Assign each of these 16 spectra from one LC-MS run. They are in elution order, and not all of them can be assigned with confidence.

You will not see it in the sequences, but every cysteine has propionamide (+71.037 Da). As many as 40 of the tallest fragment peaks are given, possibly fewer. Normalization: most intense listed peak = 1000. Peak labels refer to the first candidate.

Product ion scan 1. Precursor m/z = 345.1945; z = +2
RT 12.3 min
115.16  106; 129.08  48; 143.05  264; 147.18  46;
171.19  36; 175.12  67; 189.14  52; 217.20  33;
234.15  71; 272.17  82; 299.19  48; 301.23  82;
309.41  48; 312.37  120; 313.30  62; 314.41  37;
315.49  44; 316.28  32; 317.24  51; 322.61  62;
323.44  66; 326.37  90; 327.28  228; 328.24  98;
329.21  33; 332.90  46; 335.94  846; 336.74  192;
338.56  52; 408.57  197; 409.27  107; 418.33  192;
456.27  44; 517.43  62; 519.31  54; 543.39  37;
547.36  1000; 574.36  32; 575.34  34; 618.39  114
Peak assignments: 147.18 y1 +K; 234.15 y2 +S; 418.33 y4 +AL; 547.36 y5 +E; 618.39 y6 +A; 143.05 b2 +AA; 272.17 b3 +E; 456.27 b5 +AL; 543.39 b6 +S; 129.08 y1-18; 217.20 y2-17; 115.16 a2; 335.94 p-18^2
Top candidate: AAEALSK
Match confidence: 80%

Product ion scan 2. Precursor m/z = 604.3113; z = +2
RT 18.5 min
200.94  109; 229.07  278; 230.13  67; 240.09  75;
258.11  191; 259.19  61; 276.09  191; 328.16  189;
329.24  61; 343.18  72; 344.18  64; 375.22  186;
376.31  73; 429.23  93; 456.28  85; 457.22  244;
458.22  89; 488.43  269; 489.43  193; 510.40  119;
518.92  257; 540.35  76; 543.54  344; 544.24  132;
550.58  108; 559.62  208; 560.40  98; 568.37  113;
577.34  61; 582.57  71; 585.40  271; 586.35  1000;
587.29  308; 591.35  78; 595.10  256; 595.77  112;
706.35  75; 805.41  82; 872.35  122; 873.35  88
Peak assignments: none
Top candidate: no confident match

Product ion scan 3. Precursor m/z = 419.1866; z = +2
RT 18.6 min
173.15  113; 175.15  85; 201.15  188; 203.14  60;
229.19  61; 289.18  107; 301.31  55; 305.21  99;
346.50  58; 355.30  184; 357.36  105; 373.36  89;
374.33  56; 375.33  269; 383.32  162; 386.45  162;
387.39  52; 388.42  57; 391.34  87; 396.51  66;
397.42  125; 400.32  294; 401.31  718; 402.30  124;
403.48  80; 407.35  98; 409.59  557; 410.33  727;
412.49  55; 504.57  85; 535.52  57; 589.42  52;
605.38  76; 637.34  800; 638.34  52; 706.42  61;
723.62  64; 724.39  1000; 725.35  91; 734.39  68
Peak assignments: 407.35 y3 +MEK; 637.34 y5 +DD; 724.39 y6 +S; 201.15 b2 +IS; 706.42 y6-18; 173.15 a2; 410.33 p-18^2; 638.34 y5 isotope; 725.35 y6 isotope
Top candidate: ISDDMEK
Match confidence: 25%

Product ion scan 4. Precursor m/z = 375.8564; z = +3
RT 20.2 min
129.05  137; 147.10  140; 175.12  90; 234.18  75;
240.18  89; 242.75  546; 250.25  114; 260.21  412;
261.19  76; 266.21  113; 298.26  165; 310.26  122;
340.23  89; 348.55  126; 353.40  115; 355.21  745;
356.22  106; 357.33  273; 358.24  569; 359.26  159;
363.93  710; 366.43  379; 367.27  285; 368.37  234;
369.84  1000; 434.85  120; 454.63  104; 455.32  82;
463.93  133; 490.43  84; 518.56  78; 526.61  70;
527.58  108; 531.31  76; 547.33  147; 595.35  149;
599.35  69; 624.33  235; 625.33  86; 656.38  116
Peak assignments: 147.10 y1 +K; 234.18 y2 +S; 242.75 y4^2 +IH; 599.35 y5 +D; 656.38 y6 +G; 434.85 y8^2 +DP; 240.18 b2-18; 355.21 b3-18; 356.22 b3-18 isotope
Top candidate: EKDPGDIHSK
Match confidence: 80%

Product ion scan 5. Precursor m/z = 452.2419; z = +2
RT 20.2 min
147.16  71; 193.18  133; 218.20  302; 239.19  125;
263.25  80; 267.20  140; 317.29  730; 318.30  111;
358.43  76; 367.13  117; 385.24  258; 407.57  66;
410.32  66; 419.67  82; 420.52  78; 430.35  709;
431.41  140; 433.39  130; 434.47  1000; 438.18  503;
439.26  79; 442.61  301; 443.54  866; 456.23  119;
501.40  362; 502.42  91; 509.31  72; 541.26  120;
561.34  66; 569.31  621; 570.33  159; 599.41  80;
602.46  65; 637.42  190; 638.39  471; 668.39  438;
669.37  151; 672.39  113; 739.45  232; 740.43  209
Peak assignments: 147.16 y1 +K; 218.20 y2 +A; 317.29 y3 +V; 430.35 y4 +I; 501.40 y5 +A; 602.46 y6 +T; 385.24 b4-18; 456.23 b5-18; 569.31 b6-18; 668.39 b7-18; 739.45 b8-18; 443.54 p-18^2; 431.41 y4 isotope; 502.42 y5 isotope; 570.33 b6-18 isotope; 669.37 b7-18 isotope
Top candidate: EGDTAIVAK
Match confidence: 99%
Calculated monoisotopic mass: 902.4709 Da; Cleavages seen: 6 of 8

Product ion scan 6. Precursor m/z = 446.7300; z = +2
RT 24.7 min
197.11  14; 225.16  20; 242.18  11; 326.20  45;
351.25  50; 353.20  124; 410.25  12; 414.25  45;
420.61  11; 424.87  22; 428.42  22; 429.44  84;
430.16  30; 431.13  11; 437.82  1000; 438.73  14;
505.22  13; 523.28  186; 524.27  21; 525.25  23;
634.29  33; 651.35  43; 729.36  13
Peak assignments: 351.25 y3 +GFK; 523.28 y5 +GD; 651.35 y6 +Q; 326.20 y6^2; 634.29 y6-17; 225.16 b2-17; 353.20 b3-17; 525.25 b5-17; 437.82 p-18^2
Top candidate: QLQGDGFK
Match confidence: 90%
Calculated monoisotopic mass: 891.4450 Da; Cleavages seen: 3 of 7

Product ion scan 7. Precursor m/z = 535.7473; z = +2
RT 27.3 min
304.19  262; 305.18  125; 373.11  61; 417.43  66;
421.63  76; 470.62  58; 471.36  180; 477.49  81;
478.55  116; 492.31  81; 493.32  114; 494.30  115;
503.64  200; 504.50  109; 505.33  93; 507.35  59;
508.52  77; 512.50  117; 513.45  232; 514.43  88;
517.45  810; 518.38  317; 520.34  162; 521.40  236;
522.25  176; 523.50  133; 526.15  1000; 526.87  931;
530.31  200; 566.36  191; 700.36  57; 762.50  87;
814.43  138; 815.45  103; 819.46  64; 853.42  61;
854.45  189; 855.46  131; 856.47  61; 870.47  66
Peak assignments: none
Top candidate: no reliable match

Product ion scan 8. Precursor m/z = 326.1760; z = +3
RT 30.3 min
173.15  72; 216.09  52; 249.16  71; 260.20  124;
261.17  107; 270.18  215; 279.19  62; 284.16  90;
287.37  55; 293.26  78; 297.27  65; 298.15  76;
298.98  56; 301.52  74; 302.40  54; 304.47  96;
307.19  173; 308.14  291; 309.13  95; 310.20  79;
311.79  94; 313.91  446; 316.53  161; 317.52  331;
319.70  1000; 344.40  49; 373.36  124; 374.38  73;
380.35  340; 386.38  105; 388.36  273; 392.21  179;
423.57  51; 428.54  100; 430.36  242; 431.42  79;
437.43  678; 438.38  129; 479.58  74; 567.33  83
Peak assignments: none
Top candidate: no confident match

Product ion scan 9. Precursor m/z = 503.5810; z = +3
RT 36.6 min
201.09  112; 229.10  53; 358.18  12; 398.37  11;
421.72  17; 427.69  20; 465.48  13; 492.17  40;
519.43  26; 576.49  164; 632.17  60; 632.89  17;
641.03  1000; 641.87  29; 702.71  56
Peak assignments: 519.43 y8^2; 576.49 y9^2 +N; 641.03 y10^2 +E; 229.10 b2 +DI; 358.18 b3 +E; 201.09 a2
Top candidate: DIENNQAM(ox)VFRR
Match confidence: 90%
Calculated monoisotopic mass: 1507.7202 Da; Cleavages seen: 3 of 11

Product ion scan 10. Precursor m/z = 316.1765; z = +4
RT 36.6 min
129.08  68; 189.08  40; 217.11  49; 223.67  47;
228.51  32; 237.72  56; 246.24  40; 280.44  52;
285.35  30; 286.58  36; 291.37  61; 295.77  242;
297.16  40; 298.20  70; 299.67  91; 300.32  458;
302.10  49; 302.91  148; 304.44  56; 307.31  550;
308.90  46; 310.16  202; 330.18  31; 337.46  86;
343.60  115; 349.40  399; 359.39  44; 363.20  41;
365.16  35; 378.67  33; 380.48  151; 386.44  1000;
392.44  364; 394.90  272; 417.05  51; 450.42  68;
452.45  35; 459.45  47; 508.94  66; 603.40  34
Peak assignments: 246.24 y2 +VK; 359.39 y3 +I; 603.40 y5 +PM(ox); 394.90 y7^2 +GK; 459.45 y8^2 +E; 349.40 y9^3 +K; 392.44 y10^3 +E; 217.11 b2 +SE; 330.18 b6^2; 378.67 b7^2 +P; 452.45 b8^2 +M(ox); 508.94 b9^2 +I; 189.08 a2
Top candidate: SEKEGKPM(ox)IVK
Match confidence: 90%
Calculated monoisotopic mass: 1260.6748 Da; Cleavages seen: 8 of 10

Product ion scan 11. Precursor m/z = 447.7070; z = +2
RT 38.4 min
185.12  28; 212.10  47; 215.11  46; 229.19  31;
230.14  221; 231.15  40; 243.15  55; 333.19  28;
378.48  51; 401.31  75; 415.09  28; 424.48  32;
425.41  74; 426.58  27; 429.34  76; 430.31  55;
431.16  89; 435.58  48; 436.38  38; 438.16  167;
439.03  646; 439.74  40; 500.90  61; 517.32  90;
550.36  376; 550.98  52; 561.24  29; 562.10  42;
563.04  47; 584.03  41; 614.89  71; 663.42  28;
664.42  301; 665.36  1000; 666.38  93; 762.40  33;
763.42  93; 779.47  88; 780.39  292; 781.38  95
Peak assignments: none
Top candidate: unidentified

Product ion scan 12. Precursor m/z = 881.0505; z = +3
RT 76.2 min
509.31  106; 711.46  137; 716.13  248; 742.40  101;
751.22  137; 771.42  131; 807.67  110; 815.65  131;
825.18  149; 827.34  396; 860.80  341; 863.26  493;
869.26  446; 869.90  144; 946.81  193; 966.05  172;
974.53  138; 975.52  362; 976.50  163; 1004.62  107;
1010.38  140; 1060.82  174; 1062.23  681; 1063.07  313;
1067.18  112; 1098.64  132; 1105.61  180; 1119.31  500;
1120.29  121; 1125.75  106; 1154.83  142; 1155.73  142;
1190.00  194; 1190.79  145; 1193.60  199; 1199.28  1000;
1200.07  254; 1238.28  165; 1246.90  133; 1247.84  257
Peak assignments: none
Top candidate: no reliable match

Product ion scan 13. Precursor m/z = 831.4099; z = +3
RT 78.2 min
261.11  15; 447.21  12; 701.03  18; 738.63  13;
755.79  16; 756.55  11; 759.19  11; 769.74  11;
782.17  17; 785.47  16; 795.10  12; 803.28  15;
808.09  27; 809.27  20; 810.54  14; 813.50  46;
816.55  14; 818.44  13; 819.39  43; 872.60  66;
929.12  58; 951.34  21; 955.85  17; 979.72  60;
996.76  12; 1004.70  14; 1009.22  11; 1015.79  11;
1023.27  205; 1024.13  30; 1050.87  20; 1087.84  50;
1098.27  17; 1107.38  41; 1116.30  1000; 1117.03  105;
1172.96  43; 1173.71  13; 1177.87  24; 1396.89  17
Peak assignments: none
Top candidate: none found

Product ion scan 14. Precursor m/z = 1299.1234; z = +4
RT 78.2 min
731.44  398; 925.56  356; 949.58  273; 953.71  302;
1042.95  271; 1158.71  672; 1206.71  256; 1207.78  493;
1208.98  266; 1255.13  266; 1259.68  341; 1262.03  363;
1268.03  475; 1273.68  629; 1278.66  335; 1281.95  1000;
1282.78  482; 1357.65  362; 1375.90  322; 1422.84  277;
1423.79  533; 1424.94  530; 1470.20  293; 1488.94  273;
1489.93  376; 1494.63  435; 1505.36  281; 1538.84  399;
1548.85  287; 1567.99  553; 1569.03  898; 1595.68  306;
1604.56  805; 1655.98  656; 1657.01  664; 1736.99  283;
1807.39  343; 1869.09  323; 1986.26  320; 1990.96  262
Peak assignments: none
Top candidate: no confident match

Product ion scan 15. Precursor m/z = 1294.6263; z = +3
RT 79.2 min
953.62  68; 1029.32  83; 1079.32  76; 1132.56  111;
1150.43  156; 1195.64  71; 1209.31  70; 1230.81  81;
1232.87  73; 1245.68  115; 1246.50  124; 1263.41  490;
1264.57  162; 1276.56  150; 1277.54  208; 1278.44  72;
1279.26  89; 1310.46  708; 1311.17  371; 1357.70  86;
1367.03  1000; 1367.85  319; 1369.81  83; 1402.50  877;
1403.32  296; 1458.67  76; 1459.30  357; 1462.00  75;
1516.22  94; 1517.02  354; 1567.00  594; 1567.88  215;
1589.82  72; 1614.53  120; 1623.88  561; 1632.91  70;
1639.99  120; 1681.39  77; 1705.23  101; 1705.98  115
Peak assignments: 1357.70 y11; 1310.46 y22^2; 1367.03 y23^2 +I; 1402.50 y24^2 +A; 1458.67 y25^2 +L; 1516.22 y26^2 +D; 1567.00 y27^2 +T; 1705.23 y29^2 +YL; 1079.32 b10; 1150.43 b11 +A; 1614.53 y28-18^2; 1132.56 b11-18; 1245.68 b12-18; 1263.41 b23^2 or b12
Top candidate: DGDDAYLTDLAIPFLIEDGFITEEEATNKYDFLK
Match confidence: 60%

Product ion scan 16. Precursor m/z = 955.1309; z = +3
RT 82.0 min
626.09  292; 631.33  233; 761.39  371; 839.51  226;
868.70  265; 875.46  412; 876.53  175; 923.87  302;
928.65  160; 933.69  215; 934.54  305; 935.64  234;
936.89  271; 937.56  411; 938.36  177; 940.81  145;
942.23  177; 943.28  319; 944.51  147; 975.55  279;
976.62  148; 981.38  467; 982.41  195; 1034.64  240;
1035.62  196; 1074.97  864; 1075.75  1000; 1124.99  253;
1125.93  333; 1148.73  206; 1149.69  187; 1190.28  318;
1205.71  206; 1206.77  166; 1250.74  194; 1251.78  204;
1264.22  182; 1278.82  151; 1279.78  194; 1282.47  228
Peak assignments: none
Top candidate: not identified

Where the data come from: The sample was obtained from Clostridioides difficile 630. The sample: strain: 630Δerm; material: cells; extract: cytosolic protein fraction; medium: brain heart infusion (BHI) complex medium; time: late exponential phase; internal standard: 15N-labelled cells grown on 15N-CDCM. Enzymatic digestion was performed using trypsin. Instrument: LTQ Orbitrap Velos; fragmentation: CID. Expect fragment mass errors of up to 0.5 m/z.